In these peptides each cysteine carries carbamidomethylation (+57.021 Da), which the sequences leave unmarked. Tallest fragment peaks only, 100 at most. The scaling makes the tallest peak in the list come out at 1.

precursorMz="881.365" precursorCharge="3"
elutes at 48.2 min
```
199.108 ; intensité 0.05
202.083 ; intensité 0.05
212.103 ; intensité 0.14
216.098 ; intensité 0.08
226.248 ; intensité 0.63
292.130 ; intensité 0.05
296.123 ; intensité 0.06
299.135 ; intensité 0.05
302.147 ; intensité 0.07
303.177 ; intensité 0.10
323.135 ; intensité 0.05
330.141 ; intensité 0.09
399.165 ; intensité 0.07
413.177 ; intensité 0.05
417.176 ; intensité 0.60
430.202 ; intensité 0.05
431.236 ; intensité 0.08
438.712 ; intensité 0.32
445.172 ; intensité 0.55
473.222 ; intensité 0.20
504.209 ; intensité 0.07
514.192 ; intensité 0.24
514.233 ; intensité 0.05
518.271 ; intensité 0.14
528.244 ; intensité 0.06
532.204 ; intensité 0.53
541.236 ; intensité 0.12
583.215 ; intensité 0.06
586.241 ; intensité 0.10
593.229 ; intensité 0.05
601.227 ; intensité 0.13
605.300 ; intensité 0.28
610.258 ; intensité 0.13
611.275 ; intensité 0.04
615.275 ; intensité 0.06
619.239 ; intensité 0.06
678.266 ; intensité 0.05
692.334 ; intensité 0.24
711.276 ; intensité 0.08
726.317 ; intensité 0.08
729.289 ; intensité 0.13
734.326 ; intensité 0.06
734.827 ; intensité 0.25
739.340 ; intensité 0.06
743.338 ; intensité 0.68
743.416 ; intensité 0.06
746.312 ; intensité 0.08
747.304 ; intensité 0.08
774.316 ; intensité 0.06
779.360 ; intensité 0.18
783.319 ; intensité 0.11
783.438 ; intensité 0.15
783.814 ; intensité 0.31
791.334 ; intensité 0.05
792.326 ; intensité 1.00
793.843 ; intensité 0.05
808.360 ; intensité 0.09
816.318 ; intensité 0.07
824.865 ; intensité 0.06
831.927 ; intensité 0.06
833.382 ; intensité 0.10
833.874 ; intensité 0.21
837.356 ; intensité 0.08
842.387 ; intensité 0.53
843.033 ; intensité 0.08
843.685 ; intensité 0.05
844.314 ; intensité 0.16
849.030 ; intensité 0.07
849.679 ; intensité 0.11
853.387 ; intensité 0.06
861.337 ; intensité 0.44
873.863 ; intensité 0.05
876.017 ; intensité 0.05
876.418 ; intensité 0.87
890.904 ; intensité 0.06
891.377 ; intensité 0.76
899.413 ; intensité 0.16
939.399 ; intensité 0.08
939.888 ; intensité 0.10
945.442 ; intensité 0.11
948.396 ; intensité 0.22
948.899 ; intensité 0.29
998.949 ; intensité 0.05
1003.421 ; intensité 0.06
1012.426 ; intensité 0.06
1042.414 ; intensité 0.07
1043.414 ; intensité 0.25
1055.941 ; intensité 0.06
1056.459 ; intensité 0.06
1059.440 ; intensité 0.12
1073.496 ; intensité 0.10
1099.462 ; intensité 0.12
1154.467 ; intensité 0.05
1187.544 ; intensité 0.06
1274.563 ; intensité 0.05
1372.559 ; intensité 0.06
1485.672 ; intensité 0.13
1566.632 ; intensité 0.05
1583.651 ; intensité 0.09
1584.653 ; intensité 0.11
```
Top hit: [Gln->pyro-Glu]-QEGFSSQNPTPNSNQS[Phospho]PSSSSQQR, probability 0.99
Mods: cyclisation to pyroglutamate on the N-terminus and phosphorylation on S16; Chemical formula: C102H157N34O47P; Calculated mass: 2641.0678 Da; Share of listed intensity explained: 77%; Bonds covered: 16 of 23
Peak labels:
- y(14)²⁺, 792.326
- y(8), 876.418
- y(16)²⁺, 891.377
- y(14)-H3PO4²⁺, 743.338
- a(4), 417.176
- b(4), 445.172
- y(16)-H3PO4²⁺, 842.387
- b(5), 532.204
- b(8), 861.337
- y(8)²⁺, 438.712
- y(14)-NH3²⁺, 783.814
- y(17)²⁺ 13C, 948.899
- y(5), 605.300
- y(9), 1043.414
- b(5)-H2O, 514.192
- y(6), 692.334
- y(17)²⁺, 948.396
- y(9)-H3PO4²⁺, 473.222
- y(7), 779.360
- y(17)-H3PO4²⁺, 899.413
- b(8)-NH3, 844.314
- y(4), 518.271
- int(NP), 212.103
- y(14)-H3PO4, 1485.672
- b(6)-H2O, 601.227
- b(7)-H2O, 729.289
- b(10), 1059.440
- int(PNSNQ), 541.236
- y(20)²⁺, 1099.462
- y(9)-H3PO4, 945.442
- y(14) 13C, 1584.653
- y(14)-H2O²⁺, 783.319
- y(17)-NH3²⁺, 939.888
- y(10)²⁺, 586.241
- y(2), 303.177
- y(10)-H3PO4, 1073.496
- int(SQN), 330.141
- y(14), 1583.651
- b(7), 747.304
- y(17)-H2O²⁺, 939.399
- y(3), 431.236
- int(SQ), 216.098
- a(5), 504.209
- b(10)-NH3, 1042.414
- y(18)-H2O²⁺, 1003.421
- y(18)²⁺, 1012.426
- b(6), 619.239
- y(12), 1372.559
- y(19)²⁺, 1055.941
- y(11)-H3PO4, 1187.544
- y(8)-NH3²⁺, 430.202
- y(14)-NH3, 1566.632
- int(NS), 202.083
- int(PNS), 299.135
- int(GFS), 292.130
- int(PT), 199.108
- int(PNSN), 413.177
- y(12)-NH3²⁺, 678.266
- y(12)-H3PO4, 1274.563
- int(PTPNSN), 611.275

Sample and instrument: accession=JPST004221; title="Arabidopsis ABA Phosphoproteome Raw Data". The sample is from Arabidopsis thaliana. Recorded for this sample: strain: Col-0; genotype: wild type; material: root; treatment: abscisic acid (ABA); dose: 50 µM; time: 0 min; extract: phosphopeptide enrichment (HAMMOC). The peptides come from proteins digested with trypsin. Acquisition details: instrument Q Exactive, fragmentation HCD.